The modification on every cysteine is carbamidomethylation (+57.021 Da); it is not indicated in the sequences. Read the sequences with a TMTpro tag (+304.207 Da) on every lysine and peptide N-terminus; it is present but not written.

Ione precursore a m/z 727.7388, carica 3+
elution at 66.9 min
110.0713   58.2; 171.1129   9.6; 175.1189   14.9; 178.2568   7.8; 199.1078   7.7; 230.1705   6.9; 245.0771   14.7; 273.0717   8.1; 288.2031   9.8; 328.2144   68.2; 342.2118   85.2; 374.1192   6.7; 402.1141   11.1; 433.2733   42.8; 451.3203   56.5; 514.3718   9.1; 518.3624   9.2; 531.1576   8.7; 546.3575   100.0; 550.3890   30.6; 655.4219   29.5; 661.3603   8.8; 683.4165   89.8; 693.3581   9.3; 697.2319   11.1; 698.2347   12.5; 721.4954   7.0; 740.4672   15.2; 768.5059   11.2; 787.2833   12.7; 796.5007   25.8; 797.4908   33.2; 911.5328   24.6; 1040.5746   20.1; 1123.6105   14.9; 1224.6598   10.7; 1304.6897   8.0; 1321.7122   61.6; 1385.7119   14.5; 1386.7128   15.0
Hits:
* QLHIPTM(+15.99)ENGPELILR (secure, 99%)
Molecular formula: C90[13C]7H162N24[15N]2O28S | Calculated mass: 2180.1948 Da | Explained intensity: 73% | Cleavages seen: 11 of 15 | From protein: Branched-chain-amino-acid aminotransferase, mitochondrial (Bcat2, O35855) | Location: 357-372 | Organism: Mus musculus | Neutral mass: 2180.195 Da
Fragment ions: 110.0713 -> immonium H | 171.1129 -> internal PT-CO | 175.1189 -> y1 | 199.1078 -> internal PT | 288.2031 -> y2 | 342.2118 -> b3^2 | 433.2733 -> b1 | 514.3718 -> y4 | 518.3624 -> a2 | 546.3575 -> b2 | 655.4219 -> a3 | 661.3603 -> y12-CH4SO^2 | 683.4165 -> b3 | 693.3581 -> y12^2 | 740.4672 -> y6 | 768.5059 -> a4 | 796.5007 -> b4 | 797.4908 -> y7 | 911.5328 -> y8 | 1040.5746 -> y9 | 1123.6105 -> y10-CH4SO | 1224.6598 -> y11-CH4SO | 1321.7122 -> y12-CH4SO | 1385.7119 -> y12 | 1386.7128 -> y12 M+1

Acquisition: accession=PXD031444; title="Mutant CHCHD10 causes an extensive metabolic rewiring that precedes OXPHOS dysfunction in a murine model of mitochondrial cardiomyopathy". Sample: Mus musculus. Recorded for this sample: material: heart. Protein cleavage by trypsin. Acquired on Orbitrap Fusion Lumos with HCD.